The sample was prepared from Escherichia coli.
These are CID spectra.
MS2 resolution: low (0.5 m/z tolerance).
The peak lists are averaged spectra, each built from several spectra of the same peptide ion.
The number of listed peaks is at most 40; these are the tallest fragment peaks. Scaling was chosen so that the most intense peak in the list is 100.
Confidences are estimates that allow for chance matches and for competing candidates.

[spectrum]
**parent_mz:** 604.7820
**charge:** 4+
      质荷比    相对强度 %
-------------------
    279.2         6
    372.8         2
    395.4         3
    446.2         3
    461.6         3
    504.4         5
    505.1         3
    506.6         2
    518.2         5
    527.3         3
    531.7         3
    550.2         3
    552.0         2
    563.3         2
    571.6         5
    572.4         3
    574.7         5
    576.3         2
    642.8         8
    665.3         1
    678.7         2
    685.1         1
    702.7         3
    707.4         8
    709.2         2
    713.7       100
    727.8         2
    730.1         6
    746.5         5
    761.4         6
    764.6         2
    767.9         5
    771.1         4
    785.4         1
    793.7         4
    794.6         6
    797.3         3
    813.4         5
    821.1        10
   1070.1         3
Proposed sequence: MFLVDSHC(cam)HLDGLDYESLHK
Conf.: 90%
Formula: C106H158N28O33S2; Monoisotopic mass: 2415.0988 Da; Source protein: Uncharacterized metal-dependent hydrolase YcfH (ycfH, P0AFQ7); Protein's organism: Escherichia coli; Residues whose order the peaks leave open: M1-F2, L3-L13, Y15-K20
Assigned peaks:
  446.2 y7^2
  279.2 b2
  821.1 b14^2
  713.7 y12^2 or y18^3